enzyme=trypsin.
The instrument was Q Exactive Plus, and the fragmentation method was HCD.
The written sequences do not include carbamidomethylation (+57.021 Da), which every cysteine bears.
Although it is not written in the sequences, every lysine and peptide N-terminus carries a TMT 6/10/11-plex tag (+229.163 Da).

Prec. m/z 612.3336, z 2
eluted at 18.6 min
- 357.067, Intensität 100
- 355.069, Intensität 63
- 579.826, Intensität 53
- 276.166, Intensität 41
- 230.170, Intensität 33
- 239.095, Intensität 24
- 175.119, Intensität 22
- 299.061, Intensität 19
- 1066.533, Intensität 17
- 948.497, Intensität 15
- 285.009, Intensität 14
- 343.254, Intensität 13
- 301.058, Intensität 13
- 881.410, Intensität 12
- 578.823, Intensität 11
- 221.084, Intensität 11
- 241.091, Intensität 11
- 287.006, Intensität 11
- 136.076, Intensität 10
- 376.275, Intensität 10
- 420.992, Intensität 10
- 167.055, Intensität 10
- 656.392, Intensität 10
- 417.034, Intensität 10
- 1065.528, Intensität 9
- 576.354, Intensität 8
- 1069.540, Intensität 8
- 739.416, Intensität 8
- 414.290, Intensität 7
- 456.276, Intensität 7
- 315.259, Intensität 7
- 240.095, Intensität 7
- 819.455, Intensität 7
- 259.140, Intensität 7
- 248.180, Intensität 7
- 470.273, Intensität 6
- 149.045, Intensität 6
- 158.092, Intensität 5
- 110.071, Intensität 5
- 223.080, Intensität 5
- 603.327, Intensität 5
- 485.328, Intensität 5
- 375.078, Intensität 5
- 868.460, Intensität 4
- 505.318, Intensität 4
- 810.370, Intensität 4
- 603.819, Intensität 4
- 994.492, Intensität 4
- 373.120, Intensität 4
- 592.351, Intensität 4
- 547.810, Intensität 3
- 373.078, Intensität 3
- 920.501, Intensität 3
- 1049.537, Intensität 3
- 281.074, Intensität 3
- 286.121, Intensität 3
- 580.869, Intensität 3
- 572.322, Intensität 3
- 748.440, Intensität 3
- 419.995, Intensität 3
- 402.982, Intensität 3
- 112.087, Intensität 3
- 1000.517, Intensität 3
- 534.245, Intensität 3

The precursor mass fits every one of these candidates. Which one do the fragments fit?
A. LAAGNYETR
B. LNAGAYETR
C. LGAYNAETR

A, that is, LAAGNYETR. Matched b and y ions per candidate: 11 for A, 8 for B and 7 for C.

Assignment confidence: 99%
Annotation:
112.087: immonium R-NH3
136.076: immonium Y
158.092: y1-NH3
175.119: y1
230.170: whole tag
259.140: y2-NH3
276.166: y2
315.259: a1
343.254: b1
414.290: b2
485.328: b3
603.327: parent-H2O++
603.819: parent-NH3++
656.392: b5
810.370: y7
819.455: b6
881.410: y8
920.501: a7
948.497: b7
1049.537: b8